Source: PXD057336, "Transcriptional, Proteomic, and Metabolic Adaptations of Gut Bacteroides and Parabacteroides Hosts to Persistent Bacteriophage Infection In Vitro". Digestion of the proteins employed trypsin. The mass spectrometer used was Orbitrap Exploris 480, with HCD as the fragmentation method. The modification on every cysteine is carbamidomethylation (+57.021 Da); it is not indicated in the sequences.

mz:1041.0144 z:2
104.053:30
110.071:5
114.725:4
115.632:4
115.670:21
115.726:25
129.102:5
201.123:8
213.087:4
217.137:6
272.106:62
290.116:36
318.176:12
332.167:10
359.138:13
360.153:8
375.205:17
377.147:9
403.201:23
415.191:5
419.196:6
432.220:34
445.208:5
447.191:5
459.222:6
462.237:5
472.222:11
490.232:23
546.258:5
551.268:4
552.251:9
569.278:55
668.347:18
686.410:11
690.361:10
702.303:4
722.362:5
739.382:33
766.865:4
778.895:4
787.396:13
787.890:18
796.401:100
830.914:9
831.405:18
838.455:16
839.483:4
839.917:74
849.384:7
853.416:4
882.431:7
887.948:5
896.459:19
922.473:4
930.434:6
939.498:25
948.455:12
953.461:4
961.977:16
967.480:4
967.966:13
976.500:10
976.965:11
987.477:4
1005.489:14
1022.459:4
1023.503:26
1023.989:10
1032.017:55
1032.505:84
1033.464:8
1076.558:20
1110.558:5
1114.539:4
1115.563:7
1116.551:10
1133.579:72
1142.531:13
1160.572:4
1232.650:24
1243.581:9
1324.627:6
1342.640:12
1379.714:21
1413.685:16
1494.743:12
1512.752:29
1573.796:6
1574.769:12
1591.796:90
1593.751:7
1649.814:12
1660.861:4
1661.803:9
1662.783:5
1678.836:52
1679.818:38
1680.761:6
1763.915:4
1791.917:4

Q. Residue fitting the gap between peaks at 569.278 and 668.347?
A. Gap 99.069: valine (V), residue mass 99.068.

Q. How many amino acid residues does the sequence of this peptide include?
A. Length: 20 residues.

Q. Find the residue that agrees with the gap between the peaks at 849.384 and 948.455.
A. The peaks are 99.071 apart, matching valine (V) with residue mass 99.068.

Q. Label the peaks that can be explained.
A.
- y3, 318.176
- y4, 432.220
- y5, 569.278
- y6, 668.347
- y7, 739.382
- y8, 838.455
- y9, 939.498
- y10, 1076.558
- y11, 1133.579
- y12, 1232.650
- y13, 1379.714
- y13++, 690.361
- y14, 1494.743
- y15, 1591.796
- y15++, 796.401
- y16, 1678.836
- y16++, 839.917
- y17, 1791.917
- y17++, 896.459
- y18++, 961.977
- b3, 290.116
- b4, 403.201
- b5, 490.232
- b7, 702.303
- b8, 849.384
- b9, 948.455
- b11, 1142.531
- b12, 1243.581
- b13, 1342.640
- b14, 1413.685
- b15, 1512.752
- b16, 1649.814
- b17++, 882.431
- b19++, 967.966
- y1-H2O, 129.102
- y4-NH3, 415.191
- y5-NH3, 552.251
- y7-NH3, 722.362
- y9-NH3, 922.473
- y11-H2O, 1115.563
- y11-NH3, 1116.551
- y15-H2O, 1573.796
- y15-NH3, 1574.769
- y15-H2O++, 787.396
- y15-NH3++, 787.890
- y16-NH3, 1661.803
- y16-H2O++, 830.914
- y16-NH3++, 831.405
- y17-NH3++, 887.948
- y18-NH3++, 953.461
- b3-H2O, 272.106
- b5-H2O, 472.222
- b9-H2O, 930.434
- b13-H2O, 1324.627
- a4, 375.205
- a5, 462.237
- a11, 1114.539
- precursor-H2O++, 1032.017
- precursor-NH3++, 1032.505
- int. IS, 201.123
- int. PD, 213.087
- int. PDF, 360.153
- int. SMIS, 419.196
- int. PDFV, 459.222
- M immonium, 104.053
- H immonium, 110.071

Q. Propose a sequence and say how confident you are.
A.
1. ASMISPDFVGHTVAVHNGNK, confident

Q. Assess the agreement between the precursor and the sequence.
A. The theoretical m/z is 1041.0153, which gives an error of -0.8 ppm.

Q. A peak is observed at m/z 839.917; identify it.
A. The ion at m/z 839.917 is y16++, corresponding to the last 16 residues (SPDFVGHTVAVHNGNK), charge 2+.

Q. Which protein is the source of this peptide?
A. Small ribosomal subunit protein uS19 (rpsS, Q8A480, Bacteroides thetaiotaomicron), residues 37 to 56 (not unique: other genes encoding it, 2).